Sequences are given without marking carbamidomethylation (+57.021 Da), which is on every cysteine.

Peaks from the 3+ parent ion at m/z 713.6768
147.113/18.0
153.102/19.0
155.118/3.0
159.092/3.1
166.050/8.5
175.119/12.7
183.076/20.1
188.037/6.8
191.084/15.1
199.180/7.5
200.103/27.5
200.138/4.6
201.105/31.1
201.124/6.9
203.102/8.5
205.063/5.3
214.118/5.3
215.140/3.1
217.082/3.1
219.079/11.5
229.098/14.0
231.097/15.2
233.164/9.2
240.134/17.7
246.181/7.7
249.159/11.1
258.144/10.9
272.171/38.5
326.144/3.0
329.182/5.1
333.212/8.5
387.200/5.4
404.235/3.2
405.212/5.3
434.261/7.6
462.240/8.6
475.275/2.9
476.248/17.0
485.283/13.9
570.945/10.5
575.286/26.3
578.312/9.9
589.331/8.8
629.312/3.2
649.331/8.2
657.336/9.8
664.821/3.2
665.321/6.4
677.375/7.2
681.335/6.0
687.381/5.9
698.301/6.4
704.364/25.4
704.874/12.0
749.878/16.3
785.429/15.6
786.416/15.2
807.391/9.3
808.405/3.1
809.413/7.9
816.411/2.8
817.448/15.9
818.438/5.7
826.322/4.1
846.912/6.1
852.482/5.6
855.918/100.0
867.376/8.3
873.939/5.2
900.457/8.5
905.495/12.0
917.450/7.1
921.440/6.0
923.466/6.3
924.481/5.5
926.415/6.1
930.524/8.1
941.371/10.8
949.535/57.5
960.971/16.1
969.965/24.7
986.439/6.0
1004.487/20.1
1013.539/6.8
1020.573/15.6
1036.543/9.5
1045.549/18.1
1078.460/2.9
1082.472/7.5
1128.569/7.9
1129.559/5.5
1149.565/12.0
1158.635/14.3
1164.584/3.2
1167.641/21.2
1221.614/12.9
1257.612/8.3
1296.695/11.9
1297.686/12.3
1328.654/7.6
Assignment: MSSSEEDSKIDLLDNAASVK - 0.99
Formula: C87H147N23O37S
Calculated monoisotopic mass: 2138.0049 Da
Intensity explained: 15%
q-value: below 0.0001
Observed mass: 2138.009 Da
Residues the ladder does not order: E6-D7, S8-K9, L12-D14, N15-A17
Fragment annotation:
147.113 y1
191.084 a2
219.079 b2
246.181 y2
333.212 y3
589.331 y6
687.381 y13++
809.413 y15++
873.939 y16++
917.450 y17++
930.524 y9
960.971 y18++
1004.487 y19++
1045.549 y10
1158.635 y11
Probably co-isolated: AQPMPDGLAEDIDKGDVNPR/3 at m/z 713.34, with y1 175.119, b2 200.103, y2 272.171, y4 485.283, y7 785.429, y8 900.457, y9 1013.539, y11 1257.612

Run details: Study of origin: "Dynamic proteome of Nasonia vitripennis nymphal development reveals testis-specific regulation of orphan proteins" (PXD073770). Species of origin: Nasonia vitripennis. The protease used was trypsin. Instrument | Q Exactive HF.